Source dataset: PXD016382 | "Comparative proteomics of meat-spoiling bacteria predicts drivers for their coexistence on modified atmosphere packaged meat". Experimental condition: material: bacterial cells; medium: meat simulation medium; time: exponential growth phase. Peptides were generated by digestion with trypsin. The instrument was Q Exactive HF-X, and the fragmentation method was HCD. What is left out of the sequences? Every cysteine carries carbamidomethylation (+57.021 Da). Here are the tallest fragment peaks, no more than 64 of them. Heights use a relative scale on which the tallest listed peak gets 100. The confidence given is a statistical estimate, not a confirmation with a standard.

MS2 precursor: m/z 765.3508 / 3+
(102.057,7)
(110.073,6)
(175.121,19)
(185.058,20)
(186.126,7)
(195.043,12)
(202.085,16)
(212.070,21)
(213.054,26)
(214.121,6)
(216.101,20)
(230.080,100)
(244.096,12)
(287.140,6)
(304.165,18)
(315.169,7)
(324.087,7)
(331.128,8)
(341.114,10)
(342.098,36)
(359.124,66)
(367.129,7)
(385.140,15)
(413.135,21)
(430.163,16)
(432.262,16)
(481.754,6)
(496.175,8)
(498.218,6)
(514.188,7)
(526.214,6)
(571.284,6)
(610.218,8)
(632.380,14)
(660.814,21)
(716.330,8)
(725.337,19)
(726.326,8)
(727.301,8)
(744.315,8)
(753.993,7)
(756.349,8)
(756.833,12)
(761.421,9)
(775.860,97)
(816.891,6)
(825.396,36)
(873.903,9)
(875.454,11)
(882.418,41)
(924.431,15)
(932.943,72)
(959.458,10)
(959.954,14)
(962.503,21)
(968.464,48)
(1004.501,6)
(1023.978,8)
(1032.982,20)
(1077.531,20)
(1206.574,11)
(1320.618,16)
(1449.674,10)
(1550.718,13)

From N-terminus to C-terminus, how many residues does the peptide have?
Residue count: 20.

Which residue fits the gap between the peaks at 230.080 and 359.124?
The difference is 129.044, which corresponds to glutamate (E), residue mass 129.043.

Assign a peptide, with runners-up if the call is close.
1. DNEATNVTENEDSNESLKER [0.99]

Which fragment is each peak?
{"102.057": "E immonium", "175.121": "y1", "186.126": "int. NV-CO", "202.085": "a2", "212.070": "b2-H2O", "213.054": "b2-NH3", "214.121": "int. NV", "216.101": "int. TN", "230.080": "b2", "244.096": "int. NE", "287.140": "y2-NH3", "304.165": "y2", "315.169": "int. TNV", "331.128": "a3", "341.114": "b3-H2O", "342.098": "b3-NH3", "359.124": "b3", "413.135": "b4-NH3", "430.163": "b4", "432.262": "y3", "481.754": "y8^2+", "514.188": "b5-NH3", "632.380": "y5", "660.814": "y11^2+", "716.330": "y12-H2O^2+", "725.337": "y12^2+", "727.301": "b7-NH3", "761.421": "y6", "775.860": "y13^2+", "825.396": "y14^2+", "873.903": "y15-NH3^2+", "882.418": "y15^2+", "924.431": "y16-NH3^2+", "932.943": "y16^2+", "959.458": "y17-H2O^2+", "959.954": "y17-NH3^2+", "962.503": "y8", "968.464": "y17^2+", "1023.978": "y18-H2O^2+", "1032.982": "y18^2+", "1077.531": "y9", "1206.574": "y10", "1320.618": "y11", "1449.674": "y12", "1550.718": "y13"}

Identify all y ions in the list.
y1, y2, y3, y5, y6, y8, y9, y10, y11, y12, y13, y14, y15, y16, y17 and y18.

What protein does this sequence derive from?
Phosphatase (CKN69_12050, A0A5F0MZV2, Carnobacterium divergens), residues 227 to 246.